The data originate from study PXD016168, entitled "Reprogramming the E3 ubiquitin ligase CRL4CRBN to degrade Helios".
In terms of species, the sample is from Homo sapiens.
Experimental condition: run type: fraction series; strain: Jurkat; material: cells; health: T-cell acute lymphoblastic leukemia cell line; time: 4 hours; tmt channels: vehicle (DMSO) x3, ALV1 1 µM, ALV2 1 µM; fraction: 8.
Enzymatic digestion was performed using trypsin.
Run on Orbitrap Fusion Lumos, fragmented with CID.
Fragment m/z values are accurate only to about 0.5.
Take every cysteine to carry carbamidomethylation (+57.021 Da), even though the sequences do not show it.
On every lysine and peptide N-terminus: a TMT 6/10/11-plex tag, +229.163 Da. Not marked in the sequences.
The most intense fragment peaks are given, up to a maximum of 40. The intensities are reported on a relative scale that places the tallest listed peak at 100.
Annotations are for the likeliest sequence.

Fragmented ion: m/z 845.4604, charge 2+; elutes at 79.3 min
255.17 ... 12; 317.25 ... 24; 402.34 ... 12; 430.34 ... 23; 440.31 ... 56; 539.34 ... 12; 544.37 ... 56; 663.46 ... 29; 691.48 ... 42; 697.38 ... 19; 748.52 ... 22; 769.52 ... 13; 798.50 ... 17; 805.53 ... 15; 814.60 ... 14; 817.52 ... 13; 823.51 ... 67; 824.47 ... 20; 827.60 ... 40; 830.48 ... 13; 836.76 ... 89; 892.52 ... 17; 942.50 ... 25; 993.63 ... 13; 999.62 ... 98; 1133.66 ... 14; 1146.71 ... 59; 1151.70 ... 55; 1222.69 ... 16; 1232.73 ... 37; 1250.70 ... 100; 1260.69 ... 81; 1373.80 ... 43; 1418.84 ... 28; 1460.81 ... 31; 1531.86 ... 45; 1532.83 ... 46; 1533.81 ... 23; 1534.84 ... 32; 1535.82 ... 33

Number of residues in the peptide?
A total of 15 residues.

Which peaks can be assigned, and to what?
440.31 -> y4, 539.34 -> y5, 697.38 -> y7, 798.50 -> y8, 942.50 -> y10, 999.62 -> y11, 1146.71 -> y12, 1260.69 -> y13, 1373.80 -> y14, 317.25 -> b1, 430.34 -> b2, 544.37 -> b3, 691.48 -> b4, 748.52 -> b5, 805.53 -> b6, 892.52 -> b7, 993.63 -> b8, 1151.70 -> b10, 1250.70 -> b11, 1418.84 -> b13, 255.17 -> y2-NH3, 1133.66 -> b10-H2O, 1232.73 -> b11-H2O, 402.34 -> a2, 663.46 -> a4, 1222.69 -> a11, 836.76 -> precursor-H2O++

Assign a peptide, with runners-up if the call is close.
{"SLNFGGSTGTVPAPR": "secure, 99%"}

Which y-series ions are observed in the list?
y4, y5, y7, y8, y10, y11, y12, y13 and y14.

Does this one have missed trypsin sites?
Zero missed sites.

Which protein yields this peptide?
S phase cyclin A-associated protein in the endoplasmic reticulum (SCAPER, Q9BY12), residues 200 to 214.

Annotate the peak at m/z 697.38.
The peak at m/z 697.38 comes from y7, that is, the last 7 residues (GTVPAPR), charge 1+.